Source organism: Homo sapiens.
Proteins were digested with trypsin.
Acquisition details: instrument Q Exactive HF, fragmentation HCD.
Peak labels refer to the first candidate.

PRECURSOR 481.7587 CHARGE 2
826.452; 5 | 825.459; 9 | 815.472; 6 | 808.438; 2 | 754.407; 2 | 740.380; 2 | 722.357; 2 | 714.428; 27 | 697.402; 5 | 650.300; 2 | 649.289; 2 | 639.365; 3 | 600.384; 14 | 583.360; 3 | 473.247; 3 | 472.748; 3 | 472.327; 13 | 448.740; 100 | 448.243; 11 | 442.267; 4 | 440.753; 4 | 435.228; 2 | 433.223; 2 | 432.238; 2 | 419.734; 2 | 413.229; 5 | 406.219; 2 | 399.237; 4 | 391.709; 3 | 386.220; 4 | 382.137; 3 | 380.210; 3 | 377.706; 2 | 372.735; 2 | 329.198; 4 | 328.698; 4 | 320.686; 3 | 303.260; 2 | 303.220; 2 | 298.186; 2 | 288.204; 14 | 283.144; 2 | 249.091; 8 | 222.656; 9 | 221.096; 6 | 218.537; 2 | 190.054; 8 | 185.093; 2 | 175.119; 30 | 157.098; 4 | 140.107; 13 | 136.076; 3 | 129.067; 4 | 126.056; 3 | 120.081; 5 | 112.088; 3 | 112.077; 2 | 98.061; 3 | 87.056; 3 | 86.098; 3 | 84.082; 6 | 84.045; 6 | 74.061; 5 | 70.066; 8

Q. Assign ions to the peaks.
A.
m/z 175.12: y1+
m/z 288.20: y2+
m/z 472.33: y3+
m/z 600.38: y4+
m/z 714.43: y5+
m/z 815.47: y6+
m/z 249.09: b2+
m/z 583.36: y4-NH3+
m/z 697.40: y5-NH3+
m/z 399.24: y6-H2O++
m/z 185.09: b2-CH4SO+
m/z 221.10: a2+
m/z 473.25: p-NH3++
m/z 74.06: Imm-T
m/z 84.05: Imm-Q-NH3
m/z 86.10: Imm-L/I
m/z 87.06: Imm-N
m/z 112.09: Imm-R-NH3

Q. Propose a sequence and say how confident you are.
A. M[Oxidation]TNQK[Propionyl]IR
P(correct): 90%